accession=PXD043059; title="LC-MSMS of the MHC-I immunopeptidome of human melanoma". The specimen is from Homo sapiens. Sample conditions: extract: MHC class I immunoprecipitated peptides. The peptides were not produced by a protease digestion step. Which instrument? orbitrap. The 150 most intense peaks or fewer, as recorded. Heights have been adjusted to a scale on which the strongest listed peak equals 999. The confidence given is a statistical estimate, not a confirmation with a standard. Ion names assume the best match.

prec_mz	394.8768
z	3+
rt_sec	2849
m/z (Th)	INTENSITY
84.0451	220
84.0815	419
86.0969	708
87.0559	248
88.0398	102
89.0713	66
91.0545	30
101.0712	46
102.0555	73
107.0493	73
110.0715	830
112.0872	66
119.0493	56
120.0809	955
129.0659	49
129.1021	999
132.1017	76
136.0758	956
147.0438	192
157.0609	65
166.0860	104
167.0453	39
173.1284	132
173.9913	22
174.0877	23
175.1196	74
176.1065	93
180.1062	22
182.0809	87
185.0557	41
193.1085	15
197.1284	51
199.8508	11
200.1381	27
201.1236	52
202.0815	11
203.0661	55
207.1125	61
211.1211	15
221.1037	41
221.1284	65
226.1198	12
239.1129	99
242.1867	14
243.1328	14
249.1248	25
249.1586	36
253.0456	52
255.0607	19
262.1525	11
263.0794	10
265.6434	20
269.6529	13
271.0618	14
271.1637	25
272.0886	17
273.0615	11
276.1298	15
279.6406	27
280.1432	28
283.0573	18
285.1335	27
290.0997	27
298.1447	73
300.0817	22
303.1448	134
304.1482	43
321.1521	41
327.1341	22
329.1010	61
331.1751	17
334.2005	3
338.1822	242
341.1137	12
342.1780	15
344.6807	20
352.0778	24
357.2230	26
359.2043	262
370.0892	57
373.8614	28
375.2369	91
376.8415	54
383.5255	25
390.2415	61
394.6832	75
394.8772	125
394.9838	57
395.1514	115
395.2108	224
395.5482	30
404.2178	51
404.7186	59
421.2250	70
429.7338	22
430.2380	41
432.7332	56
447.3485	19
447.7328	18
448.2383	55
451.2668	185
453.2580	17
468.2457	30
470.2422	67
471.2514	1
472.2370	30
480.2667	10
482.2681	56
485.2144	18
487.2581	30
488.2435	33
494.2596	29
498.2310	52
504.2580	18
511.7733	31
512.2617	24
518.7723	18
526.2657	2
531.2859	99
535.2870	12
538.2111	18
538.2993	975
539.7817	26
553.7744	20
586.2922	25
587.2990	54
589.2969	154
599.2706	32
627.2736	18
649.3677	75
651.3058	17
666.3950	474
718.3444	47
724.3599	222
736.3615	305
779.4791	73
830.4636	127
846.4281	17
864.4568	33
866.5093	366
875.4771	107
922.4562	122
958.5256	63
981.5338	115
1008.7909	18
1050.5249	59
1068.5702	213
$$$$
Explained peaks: immonium K-17 at 84.0815; immonium L/I at 86.0969; a_1 at 87.0559; immonium D at 88.0398; immonium R-17 at 112.0872; immonium Y at 136.0758; a_2 at 174.0877; y_1 at 182.0809; b_2-17 at 185.0557; b_2 at 202.0815; y_4^2 at 269.6529; SDS-18 internal at 272.0886; SDS internal at 290.0997; b_3-17 at 300.0817; y_2-17 at 321.1521; y_2 at 338.1822; SIR internal at 357.2230; y_6^2 at 390.2415; prec^3 at 394.8772; y_3 at 451.2668; y_8-18^2 at 482.2681; y_4 at 538.2993; y_5-17 at 649.3677; y_5 at 666.3950; y_6 at 779.4791; y_7 at 866.5093; y_8 at 981.5338; y_9 at 1068.5702
Peptide matches: {"NSDSLKSIRY": 0.99}
Mods: none | Formula: C50H83N15O18 | Calculated monoisotopic mass: 1181.6041 Da | Precursor error: +3.8 ppm | Explained intensity: 39% | Organism: Homo sapiens | Neutral mass: 1181.609 Da